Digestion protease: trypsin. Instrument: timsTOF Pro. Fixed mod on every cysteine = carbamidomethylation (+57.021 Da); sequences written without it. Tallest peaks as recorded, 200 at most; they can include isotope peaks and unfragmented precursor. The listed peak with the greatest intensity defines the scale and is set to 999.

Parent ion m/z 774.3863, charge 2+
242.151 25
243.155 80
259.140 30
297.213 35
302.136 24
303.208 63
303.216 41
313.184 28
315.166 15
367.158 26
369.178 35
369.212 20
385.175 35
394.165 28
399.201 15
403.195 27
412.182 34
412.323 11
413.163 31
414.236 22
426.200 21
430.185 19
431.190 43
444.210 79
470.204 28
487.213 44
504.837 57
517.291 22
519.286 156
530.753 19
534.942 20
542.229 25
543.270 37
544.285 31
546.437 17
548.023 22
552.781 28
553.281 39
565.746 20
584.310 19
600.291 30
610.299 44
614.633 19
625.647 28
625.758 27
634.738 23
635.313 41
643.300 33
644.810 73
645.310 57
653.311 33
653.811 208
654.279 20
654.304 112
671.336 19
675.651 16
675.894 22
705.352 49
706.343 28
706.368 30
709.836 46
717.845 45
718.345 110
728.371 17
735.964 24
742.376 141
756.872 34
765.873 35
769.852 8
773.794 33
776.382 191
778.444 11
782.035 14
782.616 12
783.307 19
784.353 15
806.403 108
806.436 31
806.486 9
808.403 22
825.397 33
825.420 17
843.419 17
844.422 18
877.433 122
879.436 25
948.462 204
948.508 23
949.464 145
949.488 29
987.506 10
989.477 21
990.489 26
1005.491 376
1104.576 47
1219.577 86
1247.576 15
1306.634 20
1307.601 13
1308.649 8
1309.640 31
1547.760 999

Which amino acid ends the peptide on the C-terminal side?
The residue is arginine (R).

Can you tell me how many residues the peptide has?
Residue count: 15.

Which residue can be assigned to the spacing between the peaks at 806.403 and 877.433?
They sit 71.030 apart, and that matches alanine (A) (residue mass 71.037).

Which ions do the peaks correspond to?
m/z 1547.76: p
m/z 1005.49: y10
m/z 653.81: y13²⁺
m/z 948.46: y9
m/z 519.29: y4
m/z 949.46: y9 iso1
m/z 742.38: b8
m/z 877.43: y8
m/z 654.30: b7-NH3
m/z 806.40: y7
m/z 1219.58: y12
m/z 444.21: b4
m/z 644.81: y13-H2O²⁺
m/z 645.31: y13-H2O²⁺ iso1
m/z 705.35: y6
m/z 1104.58: y11
m/z 717.85: y14²⁺
m/z 610.30: y12²⁺
m/z 303.22: y2
m/z 553.28: y11²⁺ iso1
m/z 543.27: b5
m/z 765.87: p-NH3²⁺
m/z 653.31: b7-H2O
m/z 600.29: b6
m/z 552.78: y11²⁺
m/z 242.15: b2
m/z 302.14: int. SN[Deamidated]V
m/z 426.20: b4-H2O
m/z 1306.63: y13
m/z 671.34: b7
m/z 844.42: b9 iso1
m/z 825.42: b9-H2O
m/z 843.42: b9
m/z 315.17: int. AATA

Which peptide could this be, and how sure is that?
IQSN[Deamidated]VGAATADTDKR 0.99